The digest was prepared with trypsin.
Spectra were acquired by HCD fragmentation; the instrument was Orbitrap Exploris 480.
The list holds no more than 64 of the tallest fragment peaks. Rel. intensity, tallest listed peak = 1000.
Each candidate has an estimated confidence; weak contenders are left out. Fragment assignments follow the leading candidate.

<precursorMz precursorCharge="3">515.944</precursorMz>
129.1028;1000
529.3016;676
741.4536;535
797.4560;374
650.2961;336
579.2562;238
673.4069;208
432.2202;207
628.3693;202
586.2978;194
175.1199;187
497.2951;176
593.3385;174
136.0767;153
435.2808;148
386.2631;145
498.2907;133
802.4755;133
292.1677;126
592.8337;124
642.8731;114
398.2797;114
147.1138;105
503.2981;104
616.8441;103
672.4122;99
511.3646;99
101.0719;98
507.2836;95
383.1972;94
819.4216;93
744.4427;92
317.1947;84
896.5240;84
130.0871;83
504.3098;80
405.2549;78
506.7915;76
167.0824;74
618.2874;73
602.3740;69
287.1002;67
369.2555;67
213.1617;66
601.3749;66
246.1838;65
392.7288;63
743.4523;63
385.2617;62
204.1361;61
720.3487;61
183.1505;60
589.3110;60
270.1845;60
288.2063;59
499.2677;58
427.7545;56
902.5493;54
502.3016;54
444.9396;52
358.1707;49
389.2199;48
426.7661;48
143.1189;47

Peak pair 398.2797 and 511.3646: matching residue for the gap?
Taking the difference yields 113.0849, in agreement with leucine or isoleucine (L/I), residue mass 113.0841.

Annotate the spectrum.
175.1199 = y1 +R, 317.1947 = y3 +AA, 432.2202 = y4 +D, 579.2562 = y5 +M[Oxidation], 650.2961 = y6 +A, 398.2797 = b4, 511.3646 = b5 +I, 797.4560 = b9, 896.5240 = b10 +V, 586.2978 = y6-CH4SO

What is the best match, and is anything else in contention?
1. KVAVIGGGDVAM[Oxidation]DAAR, 99%
Probably mixed in: YKLVPGEVK (2+, m/z 516.81): 147.1138 = y1, 246.1838 = y2, 292.1677 = b2, 405.2549 = b3, 529.3016 = y5, 601.3749 = b5, 628.3693 = y6, 741.4536 = y7